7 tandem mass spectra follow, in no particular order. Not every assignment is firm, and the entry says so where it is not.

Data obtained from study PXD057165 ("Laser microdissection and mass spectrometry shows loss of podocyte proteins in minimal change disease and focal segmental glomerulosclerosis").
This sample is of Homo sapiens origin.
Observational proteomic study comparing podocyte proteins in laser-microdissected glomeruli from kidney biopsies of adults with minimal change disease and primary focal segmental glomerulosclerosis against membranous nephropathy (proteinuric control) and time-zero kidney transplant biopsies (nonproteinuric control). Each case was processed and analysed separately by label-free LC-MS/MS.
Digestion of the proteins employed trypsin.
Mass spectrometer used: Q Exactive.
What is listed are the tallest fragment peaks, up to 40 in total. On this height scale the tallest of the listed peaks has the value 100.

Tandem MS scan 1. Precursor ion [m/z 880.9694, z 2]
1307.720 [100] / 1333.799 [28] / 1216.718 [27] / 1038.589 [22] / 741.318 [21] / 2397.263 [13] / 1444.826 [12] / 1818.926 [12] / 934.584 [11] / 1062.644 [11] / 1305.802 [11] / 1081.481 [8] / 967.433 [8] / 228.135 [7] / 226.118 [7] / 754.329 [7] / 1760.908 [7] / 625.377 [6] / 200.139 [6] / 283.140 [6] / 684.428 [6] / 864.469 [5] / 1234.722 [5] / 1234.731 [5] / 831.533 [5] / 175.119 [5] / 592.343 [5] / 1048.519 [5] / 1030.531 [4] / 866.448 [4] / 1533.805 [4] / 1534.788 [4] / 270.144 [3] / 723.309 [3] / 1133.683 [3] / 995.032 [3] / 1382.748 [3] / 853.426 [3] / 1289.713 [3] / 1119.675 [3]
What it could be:
#1 [Carbamidomethyl]-VASEEEEVPLVVYLK (0.40)
Ion assignments:
1307.720 [100] "unknown" / 1333.799 [28] "unknown" / 1216.718 [27] "unknown" / 1038.589 [22] "unknown" / 741.318 [21] "unknown" / 2397.263 [13] "unknown" / 1444.826 [12] "unknown" / 1818.926 [12] "unknown" / 934.584 [11] "unknown" / 1062.644 [11] "unknown" / 1305.802 [11] "unknown" / 1081.481 [8] "unknown" / 967.433 [8] "unknown" / 228.135 [7] "b2" / 226.118 [7] "unknown" / 754.329 [7] "unknown" / 1760.908 [7] "unknown" / 625.377 [6] "unknown" / 200.139 [6] "a2" / 283.140 [6] "unknown" / 684.428 [6] "unknown" / 864.469 [5] "unknown" / 1234.722 [5] "unknown" / 1234.731 [5] "unknown" / 831.533 [5] "y7" / 175.119 [5] "unknown" / 592.343 [5] "unknown" / 1048.519 [5] "unknown" / 1030.531 [4] "unknown" / 866.448 [4] "unknown" / 1533.805 [4] "y13" / 1534.788 [4] "unknown" / 270.144 [3] "unknown" / 723.309 [3] "unknown" / 1133.683 [3] "unknown" / 995.032 [3] "unknown" / 1382.748 [3] "unknown" / 853.426 [3] "unknown" / 1289.713 [3] "unknown" / 1119.675 [3] "unknown"

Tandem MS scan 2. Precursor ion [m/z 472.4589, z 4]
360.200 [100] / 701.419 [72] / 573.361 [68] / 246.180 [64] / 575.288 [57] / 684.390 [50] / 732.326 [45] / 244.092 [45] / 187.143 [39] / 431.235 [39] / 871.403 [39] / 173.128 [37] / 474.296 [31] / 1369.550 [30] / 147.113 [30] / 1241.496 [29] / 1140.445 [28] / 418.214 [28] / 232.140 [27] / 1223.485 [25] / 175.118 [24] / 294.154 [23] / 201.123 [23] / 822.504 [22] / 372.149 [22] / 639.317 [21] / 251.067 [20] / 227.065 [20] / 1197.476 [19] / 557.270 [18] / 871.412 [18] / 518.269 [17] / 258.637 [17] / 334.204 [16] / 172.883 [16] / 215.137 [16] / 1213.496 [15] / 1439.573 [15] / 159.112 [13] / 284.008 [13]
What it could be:
#1 AGNSLAASTAEETAGSAQGR, carrying a calcium ion in place of two protons (+37.947 Da) at an undetermined site (0.40)
Ion assignments:
360.200 [100] "y3" / 701.419 [72] "unknown" / 573.361 [68] "unknown" / 246.180 [64] "unknown" / 575.288 [57] "y6" / 684.390 [50] "unknown" / 732.326 [45] "unknown" / 244.092 [45] "unknown" / 187.143 [39] "unknown" / 431.235 [39] "y4" / 871.403 [39] "unknown" / 173.128 [37] "unknown" / 474.296 [31] "unknown" / 1369.550 [30] "b15" / 147.113 [30] "unknown" / 1241.496 [29] "b13" / 1140.445 [28] "b12" / 418.214 [28] "unknown" / 232.140 [27] "y2" / 1223.485 [25] "b13-H2O" / 175.118 [24] "y1" / 294.154 [23] "unknown" / 201.123 [23] "unknown" / 822.504 [22] "unknown" / 372.149 [22] "unknown" / 639.317 [21] "unknown" / 251.067 [20] "unknown" / 227.065 [20] "unknown" / 1197.476 [19] "y12-H2O" / 557.270 [18] "unknown" / 871.412 [18] "unknown" / 518.269 [17] "y5" / 258.637 [17] "unknown" / 334.204 [16] "unknown" / 172.883 [16] "unknown" / 215.137 [16] "unknown" / 1213.496 [15] "a13" / 1439.573 [15] "unknown" / 159.112 [13] "unknown" / 284.008 [13] "unknown"

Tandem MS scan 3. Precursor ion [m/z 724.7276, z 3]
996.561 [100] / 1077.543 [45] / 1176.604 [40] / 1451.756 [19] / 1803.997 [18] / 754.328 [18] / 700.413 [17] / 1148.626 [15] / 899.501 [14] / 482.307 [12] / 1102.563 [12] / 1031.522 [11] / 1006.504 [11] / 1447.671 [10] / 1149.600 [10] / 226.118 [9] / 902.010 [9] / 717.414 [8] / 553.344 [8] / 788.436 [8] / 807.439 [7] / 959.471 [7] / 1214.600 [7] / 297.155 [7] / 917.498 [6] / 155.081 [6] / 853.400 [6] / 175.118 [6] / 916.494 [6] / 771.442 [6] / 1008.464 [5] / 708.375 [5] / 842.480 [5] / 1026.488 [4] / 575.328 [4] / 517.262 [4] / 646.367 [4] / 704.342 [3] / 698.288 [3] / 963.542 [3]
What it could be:
#1 [Carbamidomethyl]-SPQPARPGSAAVPGAAFAPIPR (0.65)
Ion assignments:
996.561 [100] "y10" / 1077.543 [45] "b11" / 1176.604 [40] "b12" / 1451.756 [19] "unknown" / 1803.997 [18] "unknown" / 754.328 [18] "unknown" / 700.413 [17] "y6" / 1148.626 [15] "unknown" / 899.501 [14] "y9" / 482.307 [12] "y4" / 1102.563 [12] "unknown" / 1031.522 [11] "unknown" / 1006.504 [11] "b10" / 1447.671 [10] "unknown" / 1149.600 [10] "unknown" / 226.118 [9] "internal PQ" / 902.010 [9] "y19(2+)" / 717.414 [8] "unknown" / 553.344 [8] "y5" / 788.436 [8] "unknown" / 807.439 [7] "unknown" / 959.471 [7] "unknown" / 1214.600 [7] "unknown" / 297.155 [7] "internal QPA" / 917.498 [6] "unknown" / 155.081 [6] "internal PG" / 853.400 [6] "unknown" / 175.118 [6] "y1" / 916.494 [6] "unknown" / 771.442 [6] "y7" / 1008.464 [5] "unknown" / 708.375 [5] "unknown" / 842.480 [5] "y8" / 1026.488 [4] "unknown" / 575.328 [4] "y12-NH3(2+)" / 517.262 [4] "unknown" / 646.367 [4] "unknown" / 704.342 [3] "unknown" / 698.288 [3] "unknown" / 963.542 [3] "unknown"

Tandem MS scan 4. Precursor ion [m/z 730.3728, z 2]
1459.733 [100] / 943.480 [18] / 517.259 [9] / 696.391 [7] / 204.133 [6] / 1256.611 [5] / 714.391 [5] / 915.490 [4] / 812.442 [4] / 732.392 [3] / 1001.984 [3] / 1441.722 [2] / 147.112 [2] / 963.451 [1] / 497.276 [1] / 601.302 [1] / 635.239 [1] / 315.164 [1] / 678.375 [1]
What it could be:
#1 [Delta:H(2)C(2)]-ISNRPAFMPSEGK (0.20)
#2 [Delta:H(2)C(2)]-LSNRPAFMPSEGK (0.20)
I/L variants: identical fragment masses.
Ion assignments, taking the likeliest candidate:
1459.733 [100] "parent" / 943.480 [18] "b8" / 517.259 [9] "y5" / 696.391 [7] "unknown" / 204.133 [6] "y2" / 1256.611 [5] "b11" / 714.391 [5] "unknown" / 915.490 [4] "unknown" / 812.442 [4] "b7" / 732.392 [3] "unknown" / 1001.984 [3] "unknown" / 1441.722 [2] "unknown" / 147.112 [2] "y1" / 963.451 [1] "y9" / 497.276 [1] "b4" / 601.302 [1] "unknown" / 635.239 [1] "unknown" / 315.164 [1] "y3-H2O" / 678.375 [1] "unknown"

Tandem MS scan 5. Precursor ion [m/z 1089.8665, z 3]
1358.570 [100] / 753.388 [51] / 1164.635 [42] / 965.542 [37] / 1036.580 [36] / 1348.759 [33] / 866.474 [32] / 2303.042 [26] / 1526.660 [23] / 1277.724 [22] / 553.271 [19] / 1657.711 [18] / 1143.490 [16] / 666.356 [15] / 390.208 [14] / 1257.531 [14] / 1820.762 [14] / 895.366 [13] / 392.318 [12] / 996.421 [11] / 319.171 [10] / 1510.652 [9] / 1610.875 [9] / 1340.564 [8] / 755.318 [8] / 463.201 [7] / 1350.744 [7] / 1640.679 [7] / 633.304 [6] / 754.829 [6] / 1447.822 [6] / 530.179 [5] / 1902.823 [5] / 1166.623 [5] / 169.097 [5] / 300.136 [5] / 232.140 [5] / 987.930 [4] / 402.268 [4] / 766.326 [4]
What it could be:
#1 M[Oxidation]T[Formyl]QIMFEAFNTPAMYVAIQAVLSLYASGR (0.30)
#2 [Formyl]-MTQIM[Oxidation]FEAFNTPAMYVAIQAVLSLYASGR (0.15)
Localization is not certain.
Ion assignments, taking the likeliest candidate:
1358.570 [100] "b11" / 753.388 [51] "y7" / 1164.635 [42] "y11" / 965.542 [37] "y9" / 1036.580 [36] "y10" / 1348.759 [33] "y13" / 866.474 [32] "y8" / 2303.042 [26] "b20" / 1526.660 [23] "b13" / 1277.724 [22] "y12" / 553.271 [19] "y5" / 1657.711 [18] "b14" / 1143.490 [16] "b9" / 666.356 [15] "y6" / 390.208 [14] "y4" / 1257.531 [14] "b10" / 1820.762 [14] "b15" / 895.366 [13] "unknown" / 392.318 [12] "unknown" / 996.421 [11] "b8" / 319.171 [10] "y3" / 1510.652 [9] "unknown" / 1610.875 [9] "y15" / 1340.564 [8] "b11-H2O" / 755.318 [8] "unknown" / 463.201 [7] "internal PAMY" / 1350.744 [7] "unknown" / 1640.679 [7] "b14-NH3" / 633.304 [6] "internal PAMYVA" / 754.829 [6] "unknown" / 1447.822 [6] "y14" / 530.179 [5] "unknown" / 1902.823 [5] "b16-NH3" / 1166.623 [5] "unknown" / 169.097 [5] "internal PA" / 300.136 [5] "internal PAM" / 232.140 [5] "y2" / 987.930 [4] "unknown" / 402.268 [4] "unknown" / 766.326 [4] "unknown"

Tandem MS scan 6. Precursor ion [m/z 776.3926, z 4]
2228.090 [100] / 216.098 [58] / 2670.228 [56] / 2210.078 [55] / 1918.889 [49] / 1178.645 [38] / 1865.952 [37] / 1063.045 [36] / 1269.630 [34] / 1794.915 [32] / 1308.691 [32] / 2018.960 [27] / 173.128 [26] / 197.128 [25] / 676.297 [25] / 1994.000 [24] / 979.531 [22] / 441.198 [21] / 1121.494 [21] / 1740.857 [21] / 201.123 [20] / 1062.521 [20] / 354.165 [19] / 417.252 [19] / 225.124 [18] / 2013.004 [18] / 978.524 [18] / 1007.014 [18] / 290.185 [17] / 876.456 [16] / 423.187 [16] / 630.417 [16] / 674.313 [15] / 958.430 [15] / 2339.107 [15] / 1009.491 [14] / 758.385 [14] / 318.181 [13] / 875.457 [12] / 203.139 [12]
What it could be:
#1 [Carbamidomethyl]-IFVGSSQVPIVFENTDLHSYVVMNHGR (0.40)
Ion assignments:
2228.090 [100] "y19" / 216.098 [58] "unknown" / 2670.228 [56] "unknown" / 2210.078 [55] "y19-H2O" / 1918.889 [49] "y16" / 1178.645 [38] "unknown" / 1865.952 [37] "unknown" / 1063.045 [36] "unknown" / 1269.630 [34] "unknown" / 1794.915 [32] "unknown" / 1308.691 [32] "unknown" / 2018.960 [27] "unknown" / 173.128 [26] "unknown" / 197.128 [25] "unknown" / 676.297 [25] "unknown" / 1994.000 [24] "unknown" / 979.531 [22] "unknown" / 441.198 [21] "unknown" / 1121.494 [21] "unknown" / 1740.857 [21] "unknown" / 201.123 [20] "unknown" / 1062.521 [20] "y9" / 354.165 [19] "unknown" / 417.252 [19] "b3" / 225.124 [18] "unknown" / 2013.004 [18] "unknown" / 978.524 [18] "unknown" / 1007.014 [18] "unknown" / 290.185 [17] "a2" / 876.456 [16] "unknown" / 423.187 [16] "unknown" / 630.417 [16] "unknown" / 674.313 [15] "unknown" / 958.430 [15] "unknown" / 2339.107 [15] "unknown" / 1009.491 [14] "y17(2+)" / 758.385 [14] "b7-H2O" / 318.181 [13] "b2" / 875.457 [12] "b8" / 203.139 [12] "unknown"

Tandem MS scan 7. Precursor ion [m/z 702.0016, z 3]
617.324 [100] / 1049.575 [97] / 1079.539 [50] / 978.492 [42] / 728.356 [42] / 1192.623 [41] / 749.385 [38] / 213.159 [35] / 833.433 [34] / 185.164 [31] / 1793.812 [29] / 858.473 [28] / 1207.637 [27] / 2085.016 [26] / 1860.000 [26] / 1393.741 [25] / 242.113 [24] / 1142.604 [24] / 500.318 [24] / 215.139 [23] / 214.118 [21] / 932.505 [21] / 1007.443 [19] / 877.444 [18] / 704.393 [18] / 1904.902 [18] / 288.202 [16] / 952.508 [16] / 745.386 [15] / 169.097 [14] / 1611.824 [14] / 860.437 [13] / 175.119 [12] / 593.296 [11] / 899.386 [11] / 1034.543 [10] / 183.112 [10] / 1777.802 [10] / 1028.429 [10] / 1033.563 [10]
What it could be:
#1 VTTM[Oxidation]DAELEFAIQPNTTGK and a sodium ion in place of a proton (+21.982 Da), position not fixed by the fragments (0.40)
Ion assignments:
617.324 [100] "y6" / 1049.575 [97] "unknown" / 1079.539 [50] "unknown" / 978.492 [42] "unknown" / 728.356 [42] "y7-NH3" / 1192.623 [41] "unknown" / 749.385 [38] "unknown" / 213.159 [35] "unknown" / 833.433 [34] "unknown" / 185.164 [31] "unknown" / 1793.812 [29] "unknown" / 858.473 [28] "y8" / 1207.637 [27] "unknown" / 2085.016 [26] "unknown" / 1860.000 [26] "unknown" / 1393.741 [25] "unknown" / 242.113 [24] "unknown" / 1142.604 [24] "unknown" / 500.318 [24] "unknown" / 215.139 [23] "unknown" / 214.118 [21] "unknown" / 932.505 [21] "unknown" / 1007.443 [19] "unknown" / 877.444 [18] "unknown" / 704.393 [18] "unknown" / 1904.902 [18] "unknown" / 288.202 [16] "unknown" / 952.508 [16] "unknown" / 745.386 [15] "y7" / 169.097 [14] "unknown" / 1611.824 [14] "unknown" / 860.437 [13] "unknown" / 175.119 [12] "unknown" / 593.296 [11] "unknown" / 899.386 [11] "b8" / 1034.543 [10] "unknown" / 183.112 [10] "b2-H2O" / 1777.802 [10] "unknown" / 1028.429 [10] "b9" / 1033.563 [10] "unknown"